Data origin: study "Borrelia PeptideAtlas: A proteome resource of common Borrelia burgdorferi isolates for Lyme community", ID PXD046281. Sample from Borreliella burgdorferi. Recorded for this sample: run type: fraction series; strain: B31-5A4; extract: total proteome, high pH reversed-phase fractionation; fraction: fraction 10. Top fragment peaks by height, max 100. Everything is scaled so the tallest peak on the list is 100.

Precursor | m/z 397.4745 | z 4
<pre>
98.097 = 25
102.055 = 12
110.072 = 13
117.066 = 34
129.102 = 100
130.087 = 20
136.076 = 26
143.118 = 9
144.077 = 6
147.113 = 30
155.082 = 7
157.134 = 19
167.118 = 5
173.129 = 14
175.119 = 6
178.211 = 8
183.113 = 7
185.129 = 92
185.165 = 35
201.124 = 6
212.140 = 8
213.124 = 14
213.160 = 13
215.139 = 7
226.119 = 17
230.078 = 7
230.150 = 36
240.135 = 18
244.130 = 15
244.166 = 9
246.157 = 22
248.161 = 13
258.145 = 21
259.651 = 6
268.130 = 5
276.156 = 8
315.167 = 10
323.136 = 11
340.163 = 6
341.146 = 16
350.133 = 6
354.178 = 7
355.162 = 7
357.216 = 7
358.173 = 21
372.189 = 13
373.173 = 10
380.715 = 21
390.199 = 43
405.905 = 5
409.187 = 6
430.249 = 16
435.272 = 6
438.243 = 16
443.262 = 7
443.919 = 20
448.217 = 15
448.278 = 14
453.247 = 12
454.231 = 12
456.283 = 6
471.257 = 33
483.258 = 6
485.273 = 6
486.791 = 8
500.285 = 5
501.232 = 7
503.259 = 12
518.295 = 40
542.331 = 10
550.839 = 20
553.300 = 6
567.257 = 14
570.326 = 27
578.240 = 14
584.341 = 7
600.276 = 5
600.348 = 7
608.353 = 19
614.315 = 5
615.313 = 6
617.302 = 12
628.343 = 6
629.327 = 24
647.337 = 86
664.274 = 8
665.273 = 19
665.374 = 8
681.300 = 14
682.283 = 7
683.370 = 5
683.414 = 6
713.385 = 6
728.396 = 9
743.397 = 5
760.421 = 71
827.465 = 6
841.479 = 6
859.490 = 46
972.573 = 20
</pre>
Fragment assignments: y1+ = 147.11, y2+ = 276.16, y3+ = 390.20, y4+ = 518.30, y4++ = 259.65, y7+ = 859.49, y7++ = 430.25, y8+ = 972.57, y8++ = 486.79, b5+ = 615.31, b6+ = 728.40, y1-H2O+ = 129.10, y1-NH3+ = 130.09, y2-H2O+ = 258.15, y3-H2O+ = 372.19, y3-NH3+ = 373.17, y4-H2O+ = 500.29, y7-H2O+ = 841.48, a2+ = 215.14, internal-IKNE = 485.27, Imm-E = 102.06
Proposed peptides:
1. IELMQLN(deam)LIKNEK: high, 99%
Calculated monoisotopic mass: 1585.8749 Da
Explained intensity: 27%
Cleavages seen: 6 of 12
Residues the ladder does not order: I1-Q5, N7-I9